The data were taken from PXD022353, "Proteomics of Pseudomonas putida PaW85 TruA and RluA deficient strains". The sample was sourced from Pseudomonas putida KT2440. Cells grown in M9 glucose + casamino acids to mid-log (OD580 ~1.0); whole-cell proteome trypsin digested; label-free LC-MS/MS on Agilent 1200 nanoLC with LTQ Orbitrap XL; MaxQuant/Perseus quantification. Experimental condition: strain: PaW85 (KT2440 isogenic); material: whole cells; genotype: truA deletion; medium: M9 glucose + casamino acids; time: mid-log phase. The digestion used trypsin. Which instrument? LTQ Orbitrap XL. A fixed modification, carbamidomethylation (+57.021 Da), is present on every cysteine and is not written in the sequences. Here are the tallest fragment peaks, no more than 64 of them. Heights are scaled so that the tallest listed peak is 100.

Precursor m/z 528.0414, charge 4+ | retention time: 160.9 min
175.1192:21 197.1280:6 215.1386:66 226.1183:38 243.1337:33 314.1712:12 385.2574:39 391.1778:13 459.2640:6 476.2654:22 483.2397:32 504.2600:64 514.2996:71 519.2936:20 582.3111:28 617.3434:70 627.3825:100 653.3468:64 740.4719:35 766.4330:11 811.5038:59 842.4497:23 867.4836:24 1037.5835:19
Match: RSM(+15.99)ILPQMVGLTIAVHNGR
Confidence: very strong, 99%
Modifications: oxidation on M3; Theoretical neutral mass: 2108.1347 Da; Precursor mass error: +0.9 ppm; Backbone bonds with an ion: 11 of 18; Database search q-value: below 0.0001; Protein match: Small ribosomal subunit protein uS19 (rpsS, Q88QN1); Protein positions: 37-55; Taxon: Pseudomonas putida; Observed mass: 2108.136 Da; Residues the ladder does not order: R1-M3, P6-Q7, M8-V9, G10-L11, H16-G18
Ions assigned: {"b5": 617.34, "LT internal": 215.14, "y6": 653.35, "b4": 504.26, "PQ internal": 226.12, "y4": 483.24, "y5": 582.31, "y8": 867.48, "b7": 842.45, "a4": 476.27, "y1": 175.12, "y10 2+": 519.29, "y10": 1037.58, "b3": 391.18, "y7": 766.43, "LT-H2O internal": 197.13}